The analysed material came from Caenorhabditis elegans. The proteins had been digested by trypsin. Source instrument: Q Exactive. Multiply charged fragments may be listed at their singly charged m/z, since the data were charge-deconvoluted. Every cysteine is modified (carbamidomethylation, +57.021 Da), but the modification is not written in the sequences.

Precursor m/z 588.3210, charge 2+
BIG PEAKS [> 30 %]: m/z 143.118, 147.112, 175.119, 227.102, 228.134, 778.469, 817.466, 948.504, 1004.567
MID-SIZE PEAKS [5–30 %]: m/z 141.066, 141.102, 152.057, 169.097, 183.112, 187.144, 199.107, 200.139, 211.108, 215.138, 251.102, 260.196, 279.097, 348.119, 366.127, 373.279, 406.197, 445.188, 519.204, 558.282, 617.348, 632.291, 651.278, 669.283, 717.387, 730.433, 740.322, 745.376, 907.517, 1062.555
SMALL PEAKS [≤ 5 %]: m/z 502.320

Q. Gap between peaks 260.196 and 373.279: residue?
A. Measured gap 113.083 versus residue mass 113.084: a match to leucine or isoleucine (L/I).

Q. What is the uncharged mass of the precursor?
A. It is 1174.627 Da, since (m/z − 1.00728) × 2 gives that value.

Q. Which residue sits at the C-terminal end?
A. Lysine, i.e. K.

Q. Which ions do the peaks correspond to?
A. 147.112 = y1; 200.139 = a2; 211.108 = b2-NH3; 228.134 = b2; 260.196 = y2; 373.279 = y3; 502.320 = y4; 617.348 = y5; 730.433 = y6; 817.466 = y7; 948.504 = y8; 1062.555 = y9

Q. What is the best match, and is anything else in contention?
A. INMSLDEIIK - 99%

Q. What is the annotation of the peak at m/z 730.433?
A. m/z: 730.433 | Ion: y6 | Description: the last 6 residues (LDEIIK), charge 1+

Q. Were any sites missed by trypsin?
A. None were missed.

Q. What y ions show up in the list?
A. y1, y2, y3, y4, y5, y6, y7, y8 and y9.

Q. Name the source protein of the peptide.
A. Prion-like-(Q/N-rich)-domain-bearing protein (pqn-53, Q21793), residues 5 to 14.